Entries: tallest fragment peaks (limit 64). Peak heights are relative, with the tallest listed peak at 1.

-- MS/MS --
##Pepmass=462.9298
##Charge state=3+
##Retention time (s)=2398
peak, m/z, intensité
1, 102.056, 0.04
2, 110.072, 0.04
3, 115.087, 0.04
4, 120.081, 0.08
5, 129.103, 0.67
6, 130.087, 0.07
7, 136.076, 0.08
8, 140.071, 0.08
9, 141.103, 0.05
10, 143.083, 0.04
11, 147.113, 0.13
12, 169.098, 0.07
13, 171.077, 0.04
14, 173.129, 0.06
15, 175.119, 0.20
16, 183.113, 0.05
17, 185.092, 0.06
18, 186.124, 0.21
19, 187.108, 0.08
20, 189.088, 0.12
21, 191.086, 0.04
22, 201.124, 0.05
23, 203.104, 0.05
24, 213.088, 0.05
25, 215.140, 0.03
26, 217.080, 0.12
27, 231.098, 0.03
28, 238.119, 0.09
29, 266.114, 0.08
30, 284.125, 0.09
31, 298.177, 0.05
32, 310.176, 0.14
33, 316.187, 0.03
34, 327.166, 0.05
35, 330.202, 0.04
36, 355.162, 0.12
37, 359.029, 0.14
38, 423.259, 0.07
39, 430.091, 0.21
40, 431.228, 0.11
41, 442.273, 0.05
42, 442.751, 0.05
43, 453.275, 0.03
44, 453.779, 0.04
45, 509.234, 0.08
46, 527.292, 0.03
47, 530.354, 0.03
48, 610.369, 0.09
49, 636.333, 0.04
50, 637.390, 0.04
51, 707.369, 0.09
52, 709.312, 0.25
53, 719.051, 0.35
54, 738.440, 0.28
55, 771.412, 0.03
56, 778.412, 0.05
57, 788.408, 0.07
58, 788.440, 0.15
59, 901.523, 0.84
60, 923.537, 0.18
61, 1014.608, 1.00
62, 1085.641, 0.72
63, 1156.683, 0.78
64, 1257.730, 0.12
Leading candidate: ETAALLEEARKR - very high, 99%
Modifications: none; Molecular formula: C58H103N19O20; Theoretical neutral mass: 1385.7627 Da; Bonds covered: 9 of 11; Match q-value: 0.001; Residues the ladder does not order: A9-K11
Ions assigned: 175.119 -> y1+, 530.354 -> y4+, 330.202 -> y5++, 788.440 -> y6+, 901.523 -> y7+, 1014.608 -> y8+, 1085.641 -> y9+, 1156.683 -> y10+, 1257.730 -> y11+, 231.098 -> b2+, 771.412 -> y6-NH3+, 442.751 -> y7-NH3++, 213.088 -> b2-H2O+, 284.125 -> b3-H2O+, 355.162 -> b4-H2O+, 102.056 -> a1+, 203.104 -> a2+, 115.087 -> internal AA-CO, 143.083 -> internal AA

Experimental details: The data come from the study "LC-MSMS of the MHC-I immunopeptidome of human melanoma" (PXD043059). The sample is from Homo sapiens. Sample details: extract: MHC class I immunoprecipitated peptides. Peptides analyzed as is, no protease digest. The mass spectrometer used for acquisition was orbitrap.